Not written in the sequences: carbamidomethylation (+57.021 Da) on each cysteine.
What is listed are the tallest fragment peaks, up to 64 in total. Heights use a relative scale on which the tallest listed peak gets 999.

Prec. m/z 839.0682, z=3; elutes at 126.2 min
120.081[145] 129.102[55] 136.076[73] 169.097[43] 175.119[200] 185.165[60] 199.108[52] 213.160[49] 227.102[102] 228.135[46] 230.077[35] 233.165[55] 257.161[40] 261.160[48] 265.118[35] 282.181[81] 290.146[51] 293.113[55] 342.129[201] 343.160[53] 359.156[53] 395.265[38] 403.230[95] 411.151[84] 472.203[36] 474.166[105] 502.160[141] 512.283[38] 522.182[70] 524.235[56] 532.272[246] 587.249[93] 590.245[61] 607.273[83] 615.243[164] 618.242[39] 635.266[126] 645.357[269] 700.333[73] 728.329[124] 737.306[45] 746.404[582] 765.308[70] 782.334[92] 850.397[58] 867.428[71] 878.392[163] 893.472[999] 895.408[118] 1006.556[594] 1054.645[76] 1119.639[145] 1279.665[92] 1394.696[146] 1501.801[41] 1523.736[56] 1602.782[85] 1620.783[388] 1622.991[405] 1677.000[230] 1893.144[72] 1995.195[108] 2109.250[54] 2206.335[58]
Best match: YEDNIFLPEDCLLFTIELDR
Confidence: probable, 90%
PTMs: only the fixed ones
Formula: C114H171N25O37S
Bond coverage: 17 of 19
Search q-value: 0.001
Peak labels:
120.081[145][F immonium] 129.102[55][none] 136.076[73][Y immonium] 169.097[43][none] 175.119[200][y1] 185.165[60][none] 199.108[52][int PE-CO] 213.160[49][none] 227.102[102][int PE] 228.135[46][int NI] 230.077[35][int DN] 233.165[55][int IF-CO] 257.161[40][none] 261.160[48][int IF] 265.118[35][a2] 282.181[81][none] 290.146[51][y2] 293.113[55][b2] 342.129[201][int PED] 343.160[53][int DNI] 359.156[53][none] 395.265[38][none] 403.230[95][y3] 411.151[84][none] 472.203[36][int EDNI] 474.166[105][none] 502.160[141][int PEDC] 512.283[38][none] 522.182[70][b4] 524.235[56][none] 532.272[246][y4] 587.249[93][none] 590.245[61][none] 607.273[83][a5] 615.243[164][int PEDCL] 618.242[39][b5-NH3] 635.266[126][b5] 645.357[269][y5] 700.333[73][none] 728.329[124][int PEDCLL] 737.306[45][none] 746.404[582][y6] 765.308[70][b6-NH3] 782.334[92][b6] 850.397[58][none] 867.428[71][none] 878.392[163][b7-NH3] 893.472[999][y7] 895.408[118][none] 1006.556[594][y8] 1054.645[76][none] 1119.639[145][y9] 1279.665[92][y10] 1394.696[146][y11] 1501.801[41][none] 1523.736[56][y12] 1602.782[85][y13-H2O] 1620.783[388][y13] 1622.991[405][none] 1677.000[230][none] 1893.144[72][none] 1995.195[108][none] 2109.250[54][none] 2206.335[58][none]

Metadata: Sampled organism(s): Apis mellifera. The sample: material: crude venom. Digestion of the proteins employed trypsin. The instrument in this experiment was Q Exactive HF-X.